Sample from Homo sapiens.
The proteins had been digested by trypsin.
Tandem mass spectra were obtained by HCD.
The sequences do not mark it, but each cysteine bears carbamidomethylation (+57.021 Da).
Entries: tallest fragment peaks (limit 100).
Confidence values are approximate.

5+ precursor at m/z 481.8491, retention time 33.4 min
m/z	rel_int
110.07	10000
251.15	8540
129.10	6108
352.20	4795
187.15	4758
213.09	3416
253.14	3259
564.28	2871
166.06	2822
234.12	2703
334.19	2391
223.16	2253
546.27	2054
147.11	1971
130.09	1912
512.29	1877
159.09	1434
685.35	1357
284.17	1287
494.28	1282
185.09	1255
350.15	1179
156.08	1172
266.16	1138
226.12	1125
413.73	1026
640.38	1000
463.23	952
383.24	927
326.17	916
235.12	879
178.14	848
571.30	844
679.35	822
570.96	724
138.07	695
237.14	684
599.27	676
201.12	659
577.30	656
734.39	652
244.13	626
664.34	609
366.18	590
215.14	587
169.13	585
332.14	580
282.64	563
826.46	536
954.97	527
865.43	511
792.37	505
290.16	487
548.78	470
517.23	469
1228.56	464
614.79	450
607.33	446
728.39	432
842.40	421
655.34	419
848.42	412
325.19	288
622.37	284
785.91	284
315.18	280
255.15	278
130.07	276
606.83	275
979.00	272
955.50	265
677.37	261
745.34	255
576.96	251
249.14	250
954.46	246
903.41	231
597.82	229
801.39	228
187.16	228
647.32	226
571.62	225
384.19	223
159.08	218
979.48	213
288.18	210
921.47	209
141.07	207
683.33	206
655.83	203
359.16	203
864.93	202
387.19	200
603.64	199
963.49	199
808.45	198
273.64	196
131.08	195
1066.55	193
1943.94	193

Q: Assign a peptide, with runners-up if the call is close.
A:
* TLHPDLGTDKDKEQ[+0.9840]WKEVHK: firm, 99%

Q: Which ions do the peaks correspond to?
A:
| m/z | ion |
|---|---|
| 110.07 | immonium H |
| 129.10 | y1-H2O |
| 130.09 | y1-NH3 |
| 131.08 | int(GT-CO) |
| 141.07 | int(GT-H2O) |
| 147.11 | y1 |
| 159.08 | int(GT) |
| 159.09 | immonium W |
| 185.09 | int(PD-CO) |
| 187.15 | a2 |
| 213.09 | int(PD) |
| 215.14 | b2 |
| 223.16 | int(LH-CO) |
| 235.12 | int(HP) |
| 237.14 | int(VH) |
| 244.13 | int(DK) |
| 251.15 | int(LH) |
| 266.16 | y2-H2O |
| 273.64 | b5-H2O++ |
| 282.64 | b5++ |
| 284.17 | y2 |
| 315.18 | int(WK) |
| 326.17 | int(PDL) |
| 334.19 | b3-H2O |
| 350.15 | int(HPD) |
| 352.20 | b3 |
| 359.16 | int(DKD) |
| 366.18 | int(EVH) |
| 383.24 | y3 |
| 387.19 | int(KEQ[+0.9840]) |
| 413.73 | y6++ |
| 463.23 | int(LHPD) |
| 494.28 | y4-H2O |
| 512.29 | y4 |
| 546.27 | b5-H2O |
| 564.28 | b5 |
| 576.96 | y14+++ |
| 597.82 | y9-H2O++ |
| 599.27 | int(PDLGTD) |
| 606.83 | y9++ |
| 622.37 | y5-H2O |
| 640.38 | y5 |
| 655.34 | y10-H2O++ |
| 655.83 | y10-NH3++ |
| 664.34 | y10++ |
| 677.37 | b6 |
| 685.35 | y17+++ |
| 728.39 | y11++ |
| 734.39 | b7 |
| 785.91 | y12++ |
| 808.45 | y6-H2O |
| 826.46 | y6 |
| 864.93 | y14++ |
| 979.00 | y16++ |

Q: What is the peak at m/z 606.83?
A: The identity of the m/z 606.83 peak is y9++: the last 9 residues (KEQWKEVHK), charge 2+.

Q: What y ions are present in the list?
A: y1, y2, y3, y4, y5, y6, y9, y10, y11, y12, y14, y16 and y17.

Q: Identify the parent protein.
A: L-lactate dehydrogenase A chain (LDHA, P00338), residues 213 to 232.

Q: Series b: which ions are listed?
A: b2, b3, b5, b6 and b7.